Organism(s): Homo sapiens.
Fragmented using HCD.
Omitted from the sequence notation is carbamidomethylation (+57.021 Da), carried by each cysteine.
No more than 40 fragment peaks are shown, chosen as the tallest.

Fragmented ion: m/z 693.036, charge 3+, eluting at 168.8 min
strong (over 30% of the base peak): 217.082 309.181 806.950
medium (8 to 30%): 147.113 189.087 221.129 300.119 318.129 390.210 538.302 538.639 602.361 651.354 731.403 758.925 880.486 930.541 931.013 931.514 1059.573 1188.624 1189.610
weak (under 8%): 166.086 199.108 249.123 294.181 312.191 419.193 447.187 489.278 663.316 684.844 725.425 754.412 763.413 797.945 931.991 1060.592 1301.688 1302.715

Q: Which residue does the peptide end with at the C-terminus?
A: Serine, i.e. S.

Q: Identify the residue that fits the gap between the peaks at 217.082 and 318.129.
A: Gap: 101.047 | Match: threonine (T) | Residue mass: 101.048

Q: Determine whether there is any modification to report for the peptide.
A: Nope.

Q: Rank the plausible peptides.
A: SETFPTILEEAKELVGRAS 0.99

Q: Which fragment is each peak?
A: 189.087 is a2+, 199.108 is internal PT, 217.082 is b2+, 221.129 is internal TF-CO, 249.123 is internal TF, 294.181 is internal PTI-H2O, 300.119 is b3-H2O+, 312.191 is internal PTI, 318.129 is b3+, 390.210 is y4+, 447.187 is b4-H2O+, 489.278 is y5+, 602.361 is y6+, 651.354 is y12++, 731.403 is y7+, 797.945 is y15-H2O++, 806.950 is y15++, 880.486 is y16++, 930.541 is y9+, 931.013 is y17++, 931.514 is y17++ iso1, 1059.573 is y10+, 1188.624 is y11+, 1301.688 is y12+

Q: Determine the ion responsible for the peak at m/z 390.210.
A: The peak at m/z 390.210 comes from y4+, that is, the last 4 residues (GRAS), charge 1+.